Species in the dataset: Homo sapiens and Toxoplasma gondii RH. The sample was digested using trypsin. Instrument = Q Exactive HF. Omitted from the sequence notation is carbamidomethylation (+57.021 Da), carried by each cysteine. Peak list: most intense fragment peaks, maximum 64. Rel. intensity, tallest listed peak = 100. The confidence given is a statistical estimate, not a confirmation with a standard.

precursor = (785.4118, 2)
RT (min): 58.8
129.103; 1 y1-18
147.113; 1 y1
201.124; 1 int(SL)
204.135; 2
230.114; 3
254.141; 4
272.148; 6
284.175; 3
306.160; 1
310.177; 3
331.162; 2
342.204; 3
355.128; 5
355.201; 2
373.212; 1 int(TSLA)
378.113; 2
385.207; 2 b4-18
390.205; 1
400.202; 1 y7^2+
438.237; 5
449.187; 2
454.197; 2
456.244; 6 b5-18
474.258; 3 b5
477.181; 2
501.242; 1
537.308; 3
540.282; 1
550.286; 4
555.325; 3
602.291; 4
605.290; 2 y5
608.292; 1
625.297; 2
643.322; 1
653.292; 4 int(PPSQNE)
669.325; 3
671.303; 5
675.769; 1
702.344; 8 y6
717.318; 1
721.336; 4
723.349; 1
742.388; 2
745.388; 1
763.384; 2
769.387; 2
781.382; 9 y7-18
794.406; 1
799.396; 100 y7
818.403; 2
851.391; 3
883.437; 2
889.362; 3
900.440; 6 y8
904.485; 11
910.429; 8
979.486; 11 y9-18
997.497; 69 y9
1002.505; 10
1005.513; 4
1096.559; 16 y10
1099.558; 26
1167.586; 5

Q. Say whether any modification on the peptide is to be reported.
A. Negative.

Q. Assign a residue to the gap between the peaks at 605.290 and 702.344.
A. Difference 97.054, in line with proline (P) (residue mass 97.053).

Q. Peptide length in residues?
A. Number of residues: 15.

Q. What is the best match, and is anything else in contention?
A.
#1 TTSLAVPTPPSQNEK, probability 99%

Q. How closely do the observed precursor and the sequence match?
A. theoretical_mz=785.4096; error=+2.8 ppm.

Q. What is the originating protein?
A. Transmembrane protein (TGVEG_230480, B6KJD6, Toxoplasma gondii), residues 96 to 110; the same sequence is also encoded elsewhere (other genes: 1).

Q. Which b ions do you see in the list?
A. b5.

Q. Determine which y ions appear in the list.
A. y1, y5, y6, y7, y8, y9 and y10.